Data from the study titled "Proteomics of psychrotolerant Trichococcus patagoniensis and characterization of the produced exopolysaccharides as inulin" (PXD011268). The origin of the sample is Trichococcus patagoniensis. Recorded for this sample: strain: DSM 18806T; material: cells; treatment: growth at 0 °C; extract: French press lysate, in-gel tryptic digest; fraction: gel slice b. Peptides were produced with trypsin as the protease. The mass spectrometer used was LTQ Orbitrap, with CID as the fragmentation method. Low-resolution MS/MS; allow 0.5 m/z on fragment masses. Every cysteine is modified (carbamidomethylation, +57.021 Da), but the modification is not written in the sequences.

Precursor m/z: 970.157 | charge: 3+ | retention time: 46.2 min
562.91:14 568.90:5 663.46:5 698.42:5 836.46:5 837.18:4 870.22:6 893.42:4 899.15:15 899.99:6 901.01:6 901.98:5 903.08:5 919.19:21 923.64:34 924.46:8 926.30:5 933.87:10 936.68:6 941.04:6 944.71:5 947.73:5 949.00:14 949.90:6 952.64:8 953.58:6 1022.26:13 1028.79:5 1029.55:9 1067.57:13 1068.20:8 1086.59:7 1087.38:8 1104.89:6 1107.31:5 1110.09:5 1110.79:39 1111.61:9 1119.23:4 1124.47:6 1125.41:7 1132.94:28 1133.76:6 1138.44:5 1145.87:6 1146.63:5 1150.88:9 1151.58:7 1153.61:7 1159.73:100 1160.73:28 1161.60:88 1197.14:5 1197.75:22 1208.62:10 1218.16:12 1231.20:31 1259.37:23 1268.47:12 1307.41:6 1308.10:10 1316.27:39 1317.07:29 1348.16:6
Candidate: YLDTDQELEEYLASIPDSPKPSIQR via the M+1 peak (0.85)
Theoretical neutral mass: 2906.4185 Da
Bond coverage: 8 of 24
Organism: Trichococcus patagoniensis
Precursor neutral mass: 2907.449 Da (M+1 peak)
Assigned peaks:
y23 2+: 1316.27
y10 2+: 562.91
y18 2+: 1022.26
y20 2+: 1150.88
y19 2+: 1086.59
y16 2+: 901.01
y10: 1124.47
b16 2+: 941.04
y13 2+: 698.42